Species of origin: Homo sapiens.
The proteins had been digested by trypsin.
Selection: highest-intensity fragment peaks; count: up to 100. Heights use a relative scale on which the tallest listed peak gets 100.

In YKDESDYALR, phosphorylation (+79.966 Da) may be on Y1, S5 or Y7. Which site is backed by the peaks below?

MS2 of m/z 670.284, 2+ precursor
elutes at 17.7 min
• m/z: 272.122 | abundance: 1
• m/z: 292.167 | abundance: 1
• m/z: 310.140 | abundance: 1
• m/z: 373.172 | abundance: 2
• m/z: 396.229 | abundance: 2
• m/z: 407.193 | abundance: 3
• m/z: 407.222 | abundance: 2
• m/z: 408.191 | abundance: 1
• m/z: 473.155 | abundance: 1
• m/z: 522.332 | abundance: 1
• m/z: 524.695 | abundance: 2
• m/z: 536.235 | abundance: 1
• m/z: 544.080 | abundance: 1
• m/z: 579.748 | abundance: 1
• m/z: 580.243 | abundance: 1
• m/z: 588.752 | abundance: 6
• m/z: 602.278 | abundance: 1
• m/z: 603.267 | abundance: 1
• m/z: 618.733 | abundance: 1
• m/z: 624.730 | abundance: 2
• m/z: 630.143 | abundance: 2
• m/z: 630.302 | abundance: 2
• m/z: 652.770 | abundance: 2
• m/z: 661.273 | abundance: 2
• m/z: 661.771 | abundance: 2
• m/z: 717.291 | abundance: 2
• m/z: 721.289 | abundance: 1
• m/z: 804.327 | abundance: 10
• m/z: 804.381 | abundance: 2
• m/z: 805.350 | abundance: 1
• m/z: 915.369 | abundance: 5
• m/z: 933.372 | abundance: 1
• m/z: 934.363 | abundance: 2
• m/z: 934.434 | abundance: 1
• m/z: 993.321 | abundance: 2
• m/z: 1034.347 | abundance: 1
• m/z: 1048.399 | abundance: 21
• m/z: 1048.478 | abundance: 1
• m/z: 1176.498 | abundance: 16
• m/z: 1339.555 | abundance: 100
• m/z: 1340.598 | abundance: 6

Y7 is the modified position, so the peptide reads YKDESDY(ph)ALR. The assignment to Y7 agrees with y4 at 602.278 and y5 at 717.291, while the assignment to S5 does not. A modification at Y7 accounts for y6 at 804.327, y8 at 1048.399 and y9 at 1176.498, whereas one at Y1 does not.

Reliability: 99%
Annotation:
ion	m/z
b2	292.167
internal KDE	373.172
b3	407.193
y8 2+	524.695
b4	536.235
y9-H2O 2+	579.748
y9-NH3 2+	580.243
y9 2+	588.752
y4	602.278
prec-H2O 2+	661.273
prec-NH3 2+	661.771
y5	717.291
y6	804.327
y7-H2O	915.369
y7	933.372
b8-H2O	1034.347
y8	1048.399
y9	1176.498
prec	1339.555